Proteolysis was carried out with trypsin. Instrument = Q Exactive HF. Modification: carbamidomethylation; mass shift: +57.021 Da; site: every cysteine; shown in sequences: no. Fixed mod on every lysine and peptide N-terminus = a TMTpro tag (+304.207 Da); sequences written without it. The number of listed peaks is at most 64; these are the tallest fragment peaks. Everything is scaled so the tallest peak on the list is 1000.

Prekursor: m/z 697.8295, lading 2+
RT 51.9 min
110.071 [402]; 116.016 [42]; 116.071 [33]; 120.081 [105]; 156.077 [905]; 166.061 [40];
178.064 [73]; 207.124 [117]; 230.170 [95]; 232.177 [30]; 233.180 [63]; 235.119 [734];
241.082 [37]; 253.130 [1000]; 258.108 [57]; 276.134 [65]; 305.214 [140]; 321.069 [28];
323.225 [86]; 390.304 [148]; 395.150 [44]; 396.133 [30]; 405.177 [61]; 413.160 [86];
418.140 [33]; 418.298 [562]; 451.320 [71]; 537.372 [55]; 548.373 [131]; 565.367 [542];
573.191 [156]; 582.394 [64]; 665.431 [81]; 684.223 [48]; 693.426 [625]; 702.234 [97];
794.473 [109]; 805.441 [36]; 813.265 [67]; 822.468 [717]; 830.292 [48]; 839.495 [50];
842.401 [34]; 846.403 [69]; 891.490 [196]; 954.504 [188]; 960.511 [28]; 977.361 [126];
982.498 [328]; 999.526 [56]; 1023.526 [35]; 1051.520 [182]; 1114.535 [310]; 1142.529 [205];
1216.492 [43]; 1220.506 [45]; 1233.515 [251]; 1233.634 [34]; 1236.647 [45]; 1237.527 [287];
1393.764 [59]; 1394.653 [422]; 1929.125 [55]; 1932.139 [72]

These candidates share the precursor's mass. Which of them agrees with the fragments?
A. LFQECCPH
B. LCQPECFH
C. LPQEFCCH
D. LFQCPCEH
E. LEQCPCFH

It is A, LFQECCPH. Totals of matched b and y ions: 13 for A, 3 for B, 3 for C, 7 for D and 3 for E.

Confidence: confident, 99%
What each peak is: 110.071: imm H | 120.081: imm F | 156.077: y1 | 235.119: y2-H2O | 253.130: y2 | 258.108: int QE | 276.134: int FQ | 305.214: whole tag | 321.069: int CC | 390.304: a1 | 395.150: y3-H2O | 405.177: int FQE | 413.160: y3 | 418.140: int QEC | 418.298: b1 | 537.372: a2 | 565.367: b2 | 573.191: y4 | 665.431: a3 | 684.223: y5-H2O | 693.426: b3 | 702.234: y5 | 794.473: a4 | 805.441: b4-NH3 | 813.265: y6-NH3 | 822.468: b4 | 830.292: y6 | 954.504: a5 | 977.361: y7 | 982.498: b5 | 1114.535: a6 | 1142.529: b6 | 1394.653: precursor